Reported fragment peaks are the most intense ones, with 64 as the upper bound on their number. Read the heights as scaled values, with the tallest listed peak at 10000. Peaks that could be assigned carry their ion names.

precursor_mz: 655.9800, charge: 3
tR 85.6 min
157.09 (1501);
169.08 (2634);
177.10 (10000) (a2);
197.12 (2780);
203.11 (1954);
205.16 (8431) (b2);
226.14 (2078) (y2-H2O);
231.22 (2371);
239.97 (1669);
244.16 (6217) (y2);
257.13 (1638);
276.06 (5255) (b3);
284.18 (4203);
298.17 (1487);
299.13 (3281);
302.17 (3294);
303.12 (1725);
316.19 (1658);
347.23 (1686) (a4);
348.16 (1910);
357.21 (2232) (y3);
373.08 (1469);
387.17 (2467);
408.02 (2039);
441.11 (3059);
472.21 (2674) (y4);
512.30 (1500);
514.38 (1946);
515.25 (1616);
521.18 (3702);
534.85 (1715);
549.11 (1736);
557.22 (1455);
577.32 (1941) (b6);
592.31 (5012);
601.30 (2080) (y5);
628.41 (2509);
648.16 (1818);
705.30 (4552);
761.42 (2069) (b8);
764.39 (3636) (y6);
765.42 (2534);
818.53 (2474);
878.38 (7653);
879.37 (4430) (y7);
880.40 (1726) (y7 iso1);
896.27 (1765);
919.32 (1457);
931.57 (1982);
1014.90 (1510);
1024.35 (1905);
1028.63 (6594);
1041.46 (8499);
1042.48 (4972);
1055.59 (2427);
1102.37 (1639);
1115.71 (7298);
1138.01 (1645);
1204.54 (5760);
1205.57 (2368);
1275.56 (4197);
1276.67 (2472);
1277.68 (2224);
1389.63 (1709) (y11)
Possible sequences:
1. GFAVMALAYYN[Deamidated]YEDLPK (65%)
2. GFAVMALAYYNYEDLPK selected as M+1 (20%)
Precursor neutral mass: 1964.918 Da

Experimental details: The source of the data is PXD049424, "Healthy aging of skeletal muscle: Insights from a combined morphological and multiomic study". The analysed material came from Homo sapiens. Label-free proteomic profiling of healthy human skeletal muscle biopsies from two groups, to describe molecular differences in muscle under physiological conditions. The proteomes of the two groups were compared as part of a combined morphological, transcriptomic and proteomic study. Sample details: material: skeletal muscle biopsy; clinical group: healthy (no neuromuscular disorder); extract: whole tissue protein lysate, tryptic digest. The proteins had been digested by trypsin. Instrument used: Orbitrap Fusion Lumos. Fragmentation used: HCD. Fragment masses are of low resolution, good to about 0.5 m/z.